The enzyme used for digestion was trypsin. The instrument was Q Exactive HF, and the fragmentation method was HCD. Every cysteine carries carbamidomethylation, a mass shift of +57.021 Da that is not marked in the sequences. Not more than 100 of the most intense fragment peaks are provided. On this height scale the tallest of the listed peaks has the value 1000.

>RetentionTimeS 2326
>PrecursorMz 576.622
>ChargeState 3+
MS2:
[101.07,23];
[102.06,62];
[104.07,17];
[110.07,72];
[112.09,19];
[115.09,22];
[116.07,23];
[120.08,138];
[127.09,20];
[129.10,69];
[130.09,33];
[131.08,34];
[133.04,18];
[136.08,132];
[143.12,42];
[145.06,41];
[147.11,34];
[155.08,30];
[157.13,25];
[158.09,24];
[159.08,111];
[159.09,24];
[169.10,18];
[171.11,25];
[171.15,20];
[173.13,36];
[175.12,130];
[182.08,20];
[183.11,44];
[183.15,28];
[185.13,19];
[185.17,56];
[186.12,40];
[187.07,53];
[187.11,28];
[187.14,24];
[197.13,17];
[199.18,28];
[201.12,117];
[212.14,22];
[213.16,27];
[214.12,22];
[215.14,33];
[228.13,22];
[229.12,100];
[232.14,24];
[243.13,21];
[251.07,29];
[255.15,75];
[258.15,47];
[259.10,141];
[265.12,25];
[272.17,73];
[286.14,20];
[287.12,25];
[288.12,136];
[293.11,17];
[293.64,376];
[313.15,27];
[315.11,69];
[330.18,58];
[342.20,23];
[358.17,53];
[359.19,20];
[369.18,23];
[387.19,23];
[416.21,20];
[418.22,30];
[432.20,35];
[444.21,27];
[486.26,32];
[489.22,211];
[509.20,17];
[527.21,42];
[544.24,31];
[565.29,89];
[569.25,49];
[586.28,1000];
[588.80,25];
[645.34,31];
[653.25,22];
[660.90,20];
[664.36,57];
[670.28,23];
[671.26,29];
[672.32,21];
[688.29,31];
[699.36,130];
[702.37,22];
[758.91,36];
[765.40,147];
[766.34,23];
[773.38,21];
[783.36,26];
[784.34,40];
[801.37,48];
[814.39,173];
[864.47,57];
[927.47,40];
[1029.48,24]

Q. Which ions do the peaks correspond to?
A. y1 +R at 175.12 | y2 +P at 272.17 | y3 +C at 432.20 | y4 +G at 489.22 | y5 +P at 586.28 | y5(2+) at 293.64 | y6 +L at 699.36 | y7 +D at 814.39 | y8 +I at 927.47 | b2 +SG at 145.06 | b3 +N at 259.10 | b4 +V at 358.17 | b6 +GE at 544.24 | b8 +SG at 688.29 | b9 +L at 801.37 | b11 +ID at 1029.48 | y1-NH3 at 158.09 | y2-NH3 at 255.15 | y5-NH3 at 569.25 | b6-NH3 at 527.21 | b8-H2O at 670.28 | b8-NH3 at 671.26 | b9-H2O at 783.36 | b9-NH3 at 784.34 | a4 at 330.18 | a9 at 773.38 | int PG-CO at 127.09 | int GL-CO at 143.12 | int PG at 155.08 | int GE-CO at 159.08 | int GL at 171.11 | int NV-CO at 186.12 | int GE at 187.07 | int ID-CO at 201.12 | int NV at 214.12 | int ID at 229.12 | int SGL at 258.15 | int VGE at 286.14 | int PGC at 315.11 | int LID at 342.20 | int ESGL at 387.19 | imm(E) at 102.06 | imm(R-NH3) at 112.09 | imm(C(cam)) at 133.04

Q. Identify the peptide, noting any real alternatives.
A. {"SGNVGESGLIDLPGCPR": 0.99}

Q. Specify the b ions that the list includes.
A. b2, b3, b4, b6, b8, b9 and b11.

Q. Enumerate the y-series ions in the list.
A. y1, y2, y3, y4, y5, y6, y7 and y8.